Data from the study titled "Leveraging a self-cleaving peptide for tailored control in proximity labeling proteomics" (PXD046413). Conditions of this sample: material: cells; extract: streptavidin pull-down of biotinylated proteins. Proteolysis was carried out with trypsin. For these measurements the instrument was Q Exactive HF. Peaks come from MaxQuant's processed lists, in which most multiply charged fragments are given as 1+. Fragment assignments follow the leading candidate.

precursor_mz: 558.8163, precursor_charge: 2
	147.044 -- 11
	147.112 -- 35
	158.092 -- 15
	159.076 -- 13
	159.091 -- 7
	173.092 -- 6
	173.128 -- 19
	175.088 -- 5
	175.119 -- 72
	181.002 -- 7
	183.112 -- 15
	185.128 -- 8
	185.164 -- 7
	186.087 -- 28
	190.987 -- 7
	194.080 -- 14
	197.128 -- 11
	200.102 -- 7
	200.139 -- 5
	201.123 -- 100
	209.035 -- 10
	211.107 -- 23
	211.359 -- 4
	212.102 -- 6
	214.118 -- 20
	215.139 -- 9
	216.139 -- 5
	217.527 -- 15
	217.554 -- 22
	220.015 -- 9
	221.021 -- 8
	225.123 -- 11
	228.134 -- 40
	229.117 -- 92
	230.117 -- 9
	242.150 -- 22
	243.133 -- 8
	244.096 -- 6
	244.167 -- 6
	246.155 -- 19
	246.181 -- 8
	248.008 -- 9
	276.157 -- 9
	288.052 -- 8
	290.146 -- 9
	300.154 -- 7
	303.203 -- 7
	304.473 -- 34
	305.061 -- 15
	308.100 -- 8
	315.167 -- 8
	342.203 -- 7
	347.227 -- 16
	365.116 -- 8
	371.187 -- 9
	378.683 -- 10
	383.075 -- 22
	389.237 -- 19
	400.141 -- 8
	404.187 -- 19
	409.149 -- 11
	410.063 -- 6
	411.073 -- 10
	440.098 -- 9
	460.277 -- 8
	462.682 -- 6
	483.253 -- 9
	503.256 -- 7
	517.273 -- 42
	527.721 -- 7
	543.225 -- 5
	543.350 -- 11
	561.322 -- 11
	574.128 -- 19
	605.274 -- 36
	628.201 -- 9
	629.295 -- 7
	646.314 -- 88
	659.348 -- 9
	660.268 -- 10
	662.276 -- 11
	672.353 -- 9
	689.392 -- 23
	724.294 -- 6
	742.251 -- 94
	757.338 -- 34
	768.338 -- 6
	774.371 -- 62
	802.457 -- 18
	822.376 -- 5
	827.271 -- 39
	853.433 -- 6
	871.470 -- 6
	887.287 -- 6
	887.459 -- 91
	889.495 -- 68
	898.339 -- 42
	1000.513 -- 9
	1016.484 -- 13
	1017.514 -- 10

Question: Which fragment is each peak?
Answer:
mz,ion
147.112,y1
276.157,y2
389.237,y3
460.277,y4
561.322,y5
689.392,y6
802.457,y7
889.495,y8
228.134,b2
315.167,b3
672.353,y6-NH3
1000.513,y9-NH3
211.107,b2-NH3
200.139,a2

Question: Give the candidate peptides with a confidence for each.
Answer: VQSLQTALEK, probability 0.99

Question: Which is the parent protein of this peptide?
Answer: Homeobox protein cut-like 1 (CUX1, P39880), residues 197 to 206.

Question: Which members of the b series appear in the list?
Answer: b2 and b3.